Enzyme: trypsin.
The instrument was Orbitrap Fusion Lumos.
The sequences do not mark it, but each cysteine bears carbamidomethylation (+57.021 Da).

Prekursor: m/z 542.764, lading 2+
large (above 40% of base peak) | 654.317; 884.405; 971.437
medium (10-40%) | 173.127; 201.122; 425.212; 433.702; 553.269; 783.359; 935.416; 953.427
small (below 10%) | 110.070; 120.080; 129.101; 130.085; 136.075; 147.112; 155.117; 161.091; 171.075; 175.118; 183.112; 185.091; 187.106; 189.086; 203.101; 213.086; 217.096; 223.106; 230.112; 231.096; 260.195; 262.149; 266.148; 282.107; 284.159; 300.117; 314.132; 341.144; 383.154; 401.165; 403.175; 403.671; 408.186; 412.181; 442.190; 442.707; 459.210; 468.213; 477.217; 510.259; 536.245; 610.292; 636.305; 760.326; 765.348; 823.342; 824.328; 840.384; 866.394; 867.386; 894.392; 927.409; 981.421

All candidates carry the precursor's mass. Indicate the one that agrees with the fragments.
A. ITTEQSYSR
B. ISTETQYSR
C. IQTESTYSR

ISTETQYSR, candidate B. The b and y ions that match come to 4 for A, 10 for B and 4 for C.

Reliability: very strong, 99%
Fragment ions: imm. Y at 136.075, int(ST-CO) at 161.091, int(ST-H2O) at 171.075, a2+ at 173.127, y1+ at 175.118, b2-H2O+ at 183.112, int(ST) at 189.086, b2+ at 201.122, int(TE-CO) at 203.101, int(TE-H2O) at 213.086, int(TQ) at 230.112, int(TE) at 231.096, y2+ at 262.149, b3-H2O+ at 284.159, y3-NH3+ at 408.186, y3+ at 425.212, y7-H2O++ at 433.702, y7++ at 442.707, y8-H2O++ at 477.217, y4-NH3+ at 536.245, y4+ at 553.269, y5-H2O+ at 636.305, y5+ at 654.317, y6-H2O+ at 765.348, y6+ at 783.359, y7-H2O+ at 866.394, y7-NH3+ at 867.386, y7+ at 884.405, y8-H2O+ at 953.427, y8+ at 971.437